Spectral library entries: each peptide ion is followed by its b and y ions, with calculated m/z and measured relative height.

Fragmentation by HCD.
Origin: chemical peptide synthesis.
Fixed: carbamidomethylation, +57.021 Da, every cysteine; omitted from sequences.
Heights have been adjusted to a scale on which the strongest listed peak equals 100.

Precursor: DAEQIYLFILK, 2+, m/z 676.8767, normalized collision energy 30
(796.497, 100.00) "y(6)"
(147.113, 64.11) "y(1)"
(187.071, 62.06) "b(2)"
(909.581, 56.74) "y(7)"
(520.349, 53.81) "y(4)"
(316.114, 36.91) "b(3)"
(1037.639, 35.50) "y(8)"
(444.173, 34.96) "b(4)"
(260.197, 32.13) "y(2)"
(373.281, 28.00) "y(3)"
(633.433, 21.83) "y(5)"
(317.220, 20.32) "y(5)++"
(557.257, 18.19) "b(5)"

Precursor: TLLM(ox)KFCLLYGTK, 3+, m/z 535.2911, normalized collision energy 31
(695.367, 100.00) "y(11)++"
(215.139, 53.12) "b(2)"
(638.825, 47.95) "y(10)++"
(565.307, 27.12) "y(9)++"
(1001.512, 25.90) "y(8)"
(468.245, 23.25) "y(4)"
(854.444, 22.24) "y(7)"
(1129.607, 19.17) "y(9)"
(147.113, 17.87) "y(1)"
(751.909, 15.49) "y(12)++"
(581.329, 14.97) "y(5)"
(305.182, 12.47) "y(3)"
(694.413, 8.40) "y(6)"
(248.160, 5.72) "y(2)"
(568.814, 4.03) "b(9)++"

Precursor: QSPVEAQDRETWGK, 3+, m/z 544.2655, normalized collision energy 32
(708.349, 100.00) "y(12)++"
(610.289, 75.10) "y(10)++"
(659.823, 47.61) "y(11)++"
(545.767, 37.18) "y(9)++"
(204.134, 23.25) "y(2)"
(147.113, 14.66) "y(1)"
(216.098, 14.61) "b(2)"
(1219.570, 9.83) "y(10)"
(390.214, 8.23) "y(3)"
(751.865, 7.94) "y(13)++"
(1090.528, 7.18) "y(9)"
(510.249, 5.75) "y(8)++"
(891.432, 5.57) "y(7)"
(776.405, 5.43) "y(6)"
(388.706, 4.94) "y(6)++"
(1019.490, 4.79) "y(8)"
(491.261, 4.57) "y(4)"
(742.842, 4.39) "b(13)++"
(612.299, 3.46) "b(6)"
(620.304, 1.86) "y(5)"
(446.220, 1.83) "y(7)++"
(1318.639, 1.79) "y(11)"
(1140.528, 1.18) "b(10)"
(313.151, 0.67) "b(3)"
(541.262, 0.55) "b(5)"

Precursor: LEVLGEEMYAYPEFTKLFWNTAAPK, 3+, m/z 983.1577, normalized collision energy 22
(1247.093, 100.00) "y(21)++"
(342.202, 66.85) "b(3)"
(243.134, 58.59) "b(2)"
(1024.020, 39.14) "y(17)++"
(1154.061, 37.55) "y(19)++"
(1303.635, 33.30) "y(22)++"
(942.488, 33.03) "y(16)++"
(906.970, 30.93) "y(15)++"
(1353.170, 26.93) "y(23)++"
(1089.540, 25.07) "y(18)++"
(825.438, 23.82) "y(14)++"
(455.286, 22.96) "b(4)"
(1218.583, 17.74) "y(20)++"
(934.478, 15.21) "y(8)"
(641.350, 14.28) "b(6)"
(770.393, 13.77) "b(7)"
(244.166, 11.49) "y(2)"
(901.434, 11.47) "b(8)"
(512.308, 10.29) "b(5)"
(1352.654, 9.18) "b(23)++"
(712.390, 6.12) "y(12)++"
(787.410, 5.91) "y(7)"
(147.113, 4.66) "y(1)"

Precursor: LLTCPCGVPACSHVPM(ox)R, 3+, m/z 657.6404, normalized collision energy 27
(742.334, 100.00) "y(13)++"
(1070.487, 27.95) "y(9)"
(872.873, 21.00) "y(15)++"
(535.747, 17.29) "y(9)++"
(227.175, 15.94) "b(2)"
(419.207, 13.67) "y(3)"
(822.349, 11.58) "y(14)++"
(693.807, 7.99) "y(12)++"
(613.792, 6.09) "y(11)++"
(328.223, 5.74) "b(3)"
(175.119, 2.02) "y(1)"
(488.254, 1.99) "b(4)"
(585.281, 1.73) "y(10)++"
(518.276, 1.48) "y(4)"
(929.415, 1.43) "y(16)++"
(1226.577, 1.41) "y(11)"
(901.427, 1.20) "b(8)"

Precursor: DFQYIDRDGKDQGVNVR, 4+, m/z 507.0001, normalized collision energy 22
(588.299, 100.00) "y(15)+++"
(545.613, 66.06) "y(14)+++"
(491.259, 12.27) "y(13)+++"
(263.103, 11.44) "b(2)"
(453.564, 5.29) "y(12)+++"
(391.161, 3.81) "b(3)"
(486.765, 3.00) "y(9)++"
(388.230, 2.12) "y(3)"
(637.322, 1.70) "y(16)+++"
(415.222, 1.26) "y(11)+++"
(554.225, 1.06) "b(4)"
(736.384, 1.04) "y(13)++"
(679.842, 0.73) "y(12)++"
(544.320, 0.73) "y(5)"
(787.406, 0.60) "y(7)"
(622.329, 0.52) "y(11)++"
(175.119, 0.48) "y(1)"
(672.379, 0.46) "y(6)"
(769.847, 0.38) "b(13)++"
(667.309, 0.34) "b(5)"
(817.916, 0.28) "y(14)++"
(469.722, 0.28) "b(7)++"
(394.206, 0.28) "y(7)++"
(274.187, 0.22) "y(2)"
(513.567, 0.18) "b(13)+++"

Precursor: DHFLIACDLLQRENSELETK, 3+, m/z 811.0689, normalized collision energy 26
(253.093, 100.00) "b(2)"
(1090.057, 92.19) "y(18)++"
(1016.523, 71.92) "y(17)++"
(400.162, 66.26) "b(3)"
(903.439, 61.47) "y(15)++"
(959.981, 60.64) "y(16)++"
(513.246, 35.13) "b(4)"
(248.160, 24.62) "y(2)"
(626.330, 19.89) "b(5)"
(867.920, 14.69) "y(14)++"
(730.391, 14.51) "y(12)++"
(1092.523, 9.74) "b(18)++"
(697.367, 7.12) "b(6)"
(490.287, 6.28) "y(4)"
(971.460, 6.11) "b(16)++"
(147.113, 4.37) "y(1)"
(377.203, 4.01) "y(3)"
(806.401, 3.52) "b(13)++"
(787.905, 3.47) "y(13)++"
(1028.002, 2.92) "b(17)++"
(1085.508, 2.38) "b(9)"
(857.397, 1.74) "b(7)"
(673.849, 1.68) "y(11)++"
(617.307, 1.34) "y(10)++"
(820.405, 1.34) "y(7)"
(1198.593, 1.24) "b(10)"
(1233.607, 1.11) "y(10)"
(741.880, 1.11) "b(12)++"
(1143.047, 0.91) "b(19)++"

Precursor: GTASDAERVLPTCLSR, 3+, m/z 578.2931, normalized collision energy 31
(787.901, 100.00) "y(14)++"
(733.366, 85.25) "y(6)"
(752.383, 83.45) "y(13)++"
(708.867, 36.08) "y(12)++"
(651.353, 27.81) "y(11)++"
(159.076, 16.49) "b(2)"
(367.187, 16.24) "y(6)++"
(887.422, 15.34) "b(9)"
(636.313, 11.77) "y(5)"
(535.266, 7.87) "y(4)"
(1000.506, 7.69) "b(10)"
(615.835, 6.62) "y(10)++"
(551.313, 6.31) "y(9)++"
(846.450, 6.21) "y(7)"
(394.680, 5.67) "b(8)++"
(175.119, 4.72) "y(1)"
(444.215, 3.88) "b(9)++"
(945.519, 3.52) "y(8)"
(317.146, 1.62) "b(4)"
(736.364, 1.43) "b(14)++"
(375.235, 1.27) "y(3)"
(262.151, 0.80) "y(2)"

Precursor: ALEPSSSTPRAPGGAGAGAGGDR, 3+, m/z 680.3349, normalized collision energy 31
(863.417, 100.00) "y(20)++"
(185.128, 25.66) "b(2)"
(814.890, 23.95) "y(19)++"
(771.374, 20.36) "y(18)++"
(633.819, 17.27) "y(15)++"
(727.858, 14.64) "y(17)++"
(927.938, 13.26) "y(21)++"
(684.342, 9.08) "y(16)++"
(532.247, 7.76) "y(6)"
(314.171, 5.74) "b(3)"
(660.306, 4.71) "y(8)"
(175.119, 4.23) "y(1)"
(404.189, 3.10) "y(4)"
(942.439, 2.53) "y(12)"
(672.320, 2.04) "b(7)"
(845.386, 2.01) "y(11)"
(471.723, 1.81) "y(12)++"
(475.226, 1.76) "y(5)"
(603.284, 1.70) "y(7)"
(585.288, 1.09) "b(6)"
(585.292, 1.09) "y(14)++"
(1013.476, 1.01) "y(13)"
(626.320, 0.94) "b(13)++"
(718.860, 0.83) "b(16)++"
(788.365, 0.81) "y(10)"
(330.657, 0.51) "y(8)++"

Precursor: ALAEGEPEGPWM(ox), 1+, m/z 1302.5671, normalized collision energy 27
(732.302, 100.00) "y(6)"
(506.207, 27.00) "y(4)"
(449.185, 14.66) "y(3)"
(854.389, 6.33) "b(9)"
(571.272, 5.56) "b(6)"
(918.366, 4.21) "y(8)"
(1137.521, 3.94) "b(11)"
(797.368, 3.56) "b(8)"
(1118.446, 2.84) "y(10)"
(861.345, 2.40) "y(7)"
(352.133, 2.33) "y(2)"
(1047.409, 2.01) "y(9)"
(635.249, 1.26) "y(5)"
(951.442, 1.23) "b(10)"
(256.166, 0.64) "b(3)"
(185.128, 0.40) "b(2)"
(166.053, 0.20) "y(1)"

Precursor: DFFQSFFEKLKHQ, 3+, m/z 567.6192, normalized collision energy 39
(284.135, 100.00) "y(2)"
(147.076, 54.74) "y(1)"
(263.103, 46.51) "b(2)"
(582.314, 32.64) "y(9)++"
(412.230, 28.54) "y(3)"
(653.409, 25.76) "y(5)"
(525.314, 24.91) "y(4)"
(929.520, 24.13) "y(7)"
(782.452, 21.85) "y(6)"
(1163.621, 21.52) "y(9)"
(465.264, 15.56) "y(7)++"
(719.878, 15.28) "y(11)++"
(646.343, 11.51) "y(10)++"
(538.798, 8.61) "y(8)++"
(1076.589, 8.61) "y(8)"
(327.208, 4.00) "y(5)++"
(410.171, 3.97) "b(3)"
(391.730, 2.39) "y(6)++"